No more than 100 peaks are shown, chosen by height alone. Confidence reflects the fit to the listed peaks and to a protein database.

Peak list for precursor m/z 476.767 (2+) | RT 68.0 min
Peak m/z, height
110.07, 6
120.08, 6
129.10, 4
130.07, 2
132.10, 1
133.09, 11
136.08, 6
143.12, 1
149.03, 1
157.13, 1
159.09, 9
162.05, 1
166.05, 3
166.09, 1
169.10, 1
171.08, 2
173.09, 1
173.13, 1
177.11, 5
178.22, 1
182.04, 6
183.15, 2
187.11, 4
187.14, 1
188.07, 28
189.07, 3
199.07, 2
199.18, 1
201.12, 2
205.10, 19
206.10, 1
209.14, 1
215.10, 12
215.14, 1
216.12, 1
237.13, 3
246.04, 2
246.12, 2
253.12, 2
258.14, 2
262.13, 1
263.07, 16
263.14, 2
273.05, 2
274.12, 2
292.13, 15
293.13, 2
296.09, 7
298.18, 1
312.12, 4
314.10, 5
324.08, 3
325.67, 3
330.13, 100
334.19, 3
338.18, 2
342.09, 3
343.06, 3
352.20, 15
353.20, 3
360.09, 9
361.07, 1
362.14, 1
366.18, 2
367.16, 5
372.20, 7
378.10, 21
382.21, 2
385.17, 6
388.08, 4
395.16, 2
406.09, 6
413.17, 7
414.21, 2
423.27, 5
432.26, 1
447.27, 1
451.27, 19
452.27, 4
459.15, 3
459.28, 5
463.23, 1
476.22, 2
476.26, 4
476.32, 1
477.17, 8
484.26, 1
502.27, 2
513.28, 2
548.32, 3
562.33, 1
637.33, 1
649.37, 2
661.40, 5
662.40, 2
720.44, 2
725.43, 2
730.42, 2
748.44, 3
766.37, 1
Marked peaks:
m/z 205.10: y1 +W
m/z 292.13: y2 +S
m/z 502.27: y4 +PL
m/z 215.14: b2 +LT
m/z 352.20: b3 +H
m/z 451.27: b4 +V
m/z 548.32: b5 +P
m/z 661.40: b6 +L
m/z 748.44: b7 +S
m/z 274.12: y2-H2O
m/z 484.26: y4-H2O
m/z 334.19: b3-H2O
m/z 730.42: b7-H2O
m/z 187.14: a2
m/z 423.27: a4
m/z 720.44: a7
m/z 298.18: PLS internal
m/z 338.18: THV internal
m/z 447.27: HVPL internal
m/z 110.07: Imm-H
m/z 159.09: Imm-W
m/z 206.10: y1 isotope
m/z 293.13: y2 isotope
m/z 353.20: b3 isotope
m/z 452.27: b4 isotope
m/z 662.40: b6 isotope
Plausible peptides: {"LTHVPLSW": 0.99}
PTMs: none
Monoisotopic mass: 951.5178 Da
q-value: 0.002
Protein match: Potassium channel subfamily K member 6 (KCNK6, Q9Y257)
Protein positions: 149-156
Protein's organism: Homo sapiens
Observed mass: 951.519 Da
Residues whose order the peaks leave open: L1-T2

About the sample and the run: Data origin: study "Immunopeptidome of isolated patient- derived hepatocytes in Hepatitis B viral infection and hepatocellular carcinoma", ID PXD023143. Biological source: Homo sapiens. HLA-I immunoprecipitation from isolated hepatocytes; peptides eluted with 0.15% TFA, 10 kDa filtered, C18/HLB desalted; nanoLC (50 cm C18, 2 h gradient) on Orbitrap Fusion Lumos, positive mode, DDA with HCD fragmentation. Conditions of this sample: extract: HLA-I bound peptides (immunoprecipitation). No enzymatic digestion preceded the measurement of these peptides. Setup: Orbitrap Fusion Lumos, HCD.